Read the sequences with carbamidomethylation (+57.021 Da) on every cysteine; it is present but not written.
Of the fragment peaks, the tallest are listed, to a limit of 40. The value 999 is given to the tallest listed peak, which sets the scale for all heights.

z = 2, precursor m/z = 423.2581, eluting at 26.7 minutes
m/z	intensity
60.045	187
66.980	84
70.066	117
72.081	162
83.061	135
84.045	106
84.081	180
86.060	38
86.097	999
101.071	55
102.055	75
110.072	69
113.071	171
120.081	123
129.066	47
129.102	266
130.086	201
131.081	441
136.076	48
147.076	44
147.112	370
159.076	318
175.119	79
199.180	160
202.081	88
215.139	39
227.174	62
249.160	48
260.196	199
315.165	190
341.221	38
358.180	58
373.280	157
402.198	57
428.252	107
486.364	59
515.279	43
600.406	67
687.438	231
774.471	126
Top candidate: ASSNILIK (99%)
Modified residues: none | Elemental formula: C37H68N10O12 | Theoretical neutral mass: 844.5018 Da | Error: -0.2 ppm | Intensity explained: 74% | Protein match: Putative eukaryotic initiation factor-3 subunit 10 (TGGT1_201680, S7WB14) | Protein positions: 679-686 | Organism: Toxoplasma gondii | Precursor neutral mass: 844.502 Da | Residues whose order the peaks leave open: none
Labelled peaks:
86.097 immonium L/I
131.081 a(2)
147.112 y(1)
159.076 b(2)
129.102 y(1)-H2O
687.438 y(6)
130.086 y(1)-NH3
260.196 y(2)
315.165 SNI internal
60.045 immonium S
84.081 immonium K-NH3
199.180 IL-CO internal
373.280 y(3)
774.471 y(7)
428.252 SNIL internal
202.081 SN internal
600.406 y(5)
227.174 IL internal
486.364 y(4)
402.198 SSNI internal

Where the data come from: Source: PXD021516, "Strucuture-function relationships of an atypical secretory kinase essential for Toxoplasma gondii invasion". The specimen is from Toxoplasma gondii GT1. Cleavage enzyme: trypsin. Mass spectrometer: Q Exactive Plus.